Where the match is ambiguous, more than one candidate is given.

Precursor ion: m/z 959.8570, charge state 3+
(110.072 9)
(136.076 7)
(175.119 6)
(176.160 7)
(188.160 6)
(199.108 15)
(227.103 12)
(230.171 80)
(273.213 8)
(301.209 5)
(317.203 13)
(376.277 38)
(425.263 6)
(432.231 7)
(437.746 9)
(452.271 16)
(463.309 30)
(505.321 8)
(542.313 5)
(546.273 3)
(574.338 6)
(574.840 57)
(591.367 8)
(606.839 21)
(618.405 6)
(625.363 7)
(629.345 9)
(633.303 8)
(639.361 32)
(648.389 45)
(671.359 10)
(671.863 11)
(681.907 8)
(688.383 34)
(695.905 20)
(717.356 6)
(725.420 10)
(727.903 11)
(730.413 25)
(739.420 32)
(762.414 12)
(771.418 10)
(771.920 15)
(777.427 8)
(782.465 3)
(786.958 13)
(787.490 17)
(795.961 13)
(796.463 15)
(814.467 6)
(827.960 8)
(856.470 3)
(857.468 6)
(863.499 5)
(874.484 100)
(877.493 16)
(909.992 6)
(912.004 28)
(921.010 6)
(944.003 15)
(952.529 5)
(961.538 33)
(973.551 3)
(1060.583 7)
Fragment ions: 376.277 = y1 +K(tmt), 463.309 = y2 +S, 591.367 = y3 +Q, 648.389 = y4 +G, 777.427 = y5 +E, 874.484 = y6 +P, 437.746 = y6++, 973.551 = y7 +V, 1060.583 = y8 +S, 317.203 = b1 +(tmt)-S, 606.839 = b6++, 671.359 = b7++ +E, 727.903 = b8++ +L, 771.418 = b9++ +S, 827.960 = b10++ +L, 574.338 = y3-NH3, 856.470 = y6-H2O, 762.414 = b9-H2O++, 944.003 = b12-H2O++, 452.271 = a2, 136.076 = imm Y, 230.171 = tag ion, 671.863 = b7++ iso1, 771.920 = b9++ iso1
Candidate: (tmt)-SYM(ox)K(tmt)IDELSLYSVPEGQSK(tmt)
Conf.: 0.99
PTMs: a TMT 6/10/11-plex tag on the N-terminus, oxidation on M3, a TMT 6/10/11-plex tag on K4 and a TMT 6/10/11-plex tag on K19 | Molecular formula: C120[13C]12H212N25[15N]3O40S | Theoretical neutral mass: 2876.5450 Da | Error: +1.4 ppm | Backbone bonds with an ion: 14 of 18 | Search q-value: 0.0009 | Precursor neutral mass: 2876.549 Da

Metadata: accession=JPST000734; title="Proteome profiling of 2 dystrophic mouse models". Species of origin: Mus musculus. Sample details: strain: C57BL/6 background; material: tibialis anterior muscle; health: mixed: healthy and Duchenne muscular dystrophy models; time: 80 weeks of age; multiplexed genotypes: wild type, mdx, mdx52 (3 mice each); fraction: IEF fraction 62. Proteolytic enzyme: trypsin. Fragmentation was carried out by HCD, with Q Exactive as the instrument.